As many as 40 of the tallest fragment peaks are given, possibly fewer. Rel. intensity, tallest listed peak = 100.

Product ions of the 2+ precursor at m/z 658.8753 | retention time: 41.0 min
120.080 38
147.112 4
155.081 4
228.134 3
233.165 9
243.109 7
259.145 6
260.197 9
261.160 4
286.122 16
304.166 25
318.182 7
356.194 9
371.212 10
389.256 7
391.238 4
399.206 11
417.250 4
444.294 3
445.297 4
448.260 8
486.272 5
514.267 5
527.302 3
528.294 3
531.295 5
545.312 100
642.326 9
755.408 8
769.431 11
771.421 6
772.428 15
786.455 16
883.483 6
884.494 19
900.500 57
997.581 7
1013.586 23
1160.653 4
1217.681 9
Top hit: VGFLNQLPGMLK [confident]
Mods: none
Molecular formula: C61H101N15O15S
Calculated mass: 1315.7322 Da
Intensity explained: 87%
Cleavages seen: 10 of 11
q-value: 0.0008
Source protein: glutathione transferase (GSTM4_1, A0A922LED1)
Residues: 120-131
Species: Schistosoma haematobium
Order not shown by the fragments: Q6-L7
Matched peaks: 147.112 -> y1, 260.197 -> y2, 391.238 -> y3, 448.260 -> y4, 545.312 -> y5, 786.455 -> y7, 900.500 -> y8, 1013.586 -> y9, 1160.653 -> y10, 1217.681 -> y11, 304.166 -> b3, 417.250 -> b4, 531.295 -> b5, 772.428 -> b7, 769.431 -> y7-NH3, 883.483 -> y8-NH3, 514.267 -> b5-NH3, 642.326 -> b6-NH3, 755.408 -> b7-NH3, 389.256 -> a4, 155.081 -> int. PG, 228.134 -> int. LN, 233.165 -> int. FL-CO, 243.109 -> int. NQ, 261.160 -> int. FL, 286.122 -> int. PGM, 318.182 -> int. GFL, 356.194 -> int. LNQ, 399.206 -> int. LPGM, 120.080 -> imm(F)

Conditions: The sample was obtained from Schistosoma haematobium. Proteins were cut into peptides with trypsin. MS used: TripleTOF 5600.